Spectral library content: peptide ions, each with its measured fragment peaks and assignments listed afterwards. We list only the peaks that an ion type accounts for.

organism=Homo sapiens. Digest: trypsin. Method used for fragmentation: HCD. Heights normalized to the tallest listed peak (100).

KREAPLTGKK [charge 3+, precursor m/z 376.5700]
(129.1019 100) "y1-H2O"
(130.0859 20) "y1-NH3"
(147.1123 25) "y1"
(217.1413 9) "y4^2"
(234.6309 11) "b4-NH3^2"
(243.1442 9) "b4^2"
(269.1597 10) "internal TGK-H2O"
(275.2066 10) "y2"
(282.1790 12) "internal APL"
(283.1571 11) "b5-NH3^2"
(287.1701 15) "internal TGK"
(291.6702 38) "b5^2"
(315.2015 8) "y3-NH3"
(332.2276 18) "y3"
(339.2104 10) "b6-H2O^2"
(348.2120 11) "b6^2"
(370.5602 13) "p-H2O^3"
(415.2647 8) "y4-H2O"
(433.2750 67) "y4"
(457.2860 18) "a4"
(468.2543 40) "b4-NH3"
(485.2820 27) "b4"
(497.3054 21) "internal PLTGK"
(500.2986 11) "y9^2"
(546.3588 20) "y5"
(643.4111 9) "y6"
(667.4219 9) "a6"
(695.4173 8) "b6"
Assignment confidence: 90%